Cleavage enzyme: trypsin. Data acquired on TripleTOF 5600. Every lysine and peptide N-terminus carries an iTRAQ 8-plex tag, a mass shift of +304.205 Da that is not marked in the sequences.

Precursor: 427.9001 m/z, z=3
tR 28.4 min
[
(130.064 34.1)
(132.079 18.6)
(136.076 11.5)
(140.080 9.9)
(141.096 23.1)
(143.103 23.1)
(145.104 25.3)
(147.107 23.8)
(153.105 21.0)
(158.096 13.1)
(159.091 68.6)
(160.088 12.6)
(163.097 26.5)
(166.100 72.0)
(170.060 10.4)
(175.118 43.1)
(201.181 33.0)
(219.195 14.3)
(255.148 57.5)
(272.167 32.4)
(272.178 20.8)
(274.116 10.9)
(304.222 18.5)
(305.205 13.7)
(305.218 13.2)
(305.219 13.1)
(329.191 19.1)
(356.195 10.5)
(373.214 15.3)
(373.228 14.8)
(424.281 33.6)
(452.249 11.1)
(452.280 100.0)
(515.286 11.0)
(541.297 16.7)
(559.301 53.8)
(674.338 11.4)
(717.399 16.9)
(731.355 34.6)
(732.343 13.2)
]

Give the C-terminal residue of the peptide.
It is arginine (R).

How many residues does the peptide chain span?
8 residues long.

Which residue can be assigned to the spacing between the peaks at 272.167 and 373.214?
The distance between the peaks is 101.047, which fits the residue mass of threonine (T), 101.048.

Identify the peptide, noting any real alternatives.
FVGDWTPR
Estimated probability: 0.99

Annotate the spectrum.
y_1 at 175.118, y_2 at 272.167, y_3 at 373.214, y_4 at 559.301, y_5 at 674.338, y_6 at 731.355, b_1 at 452.280, y_2-17 at 255.148, y_3-17 at 356.195, y_4-18 at 541.297, a_1 at 424.281, Imm-W at 159.091

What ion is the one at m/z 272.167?
The peak at m/z 272.167 is y_2: the last 2 residues (PR), charge 1+.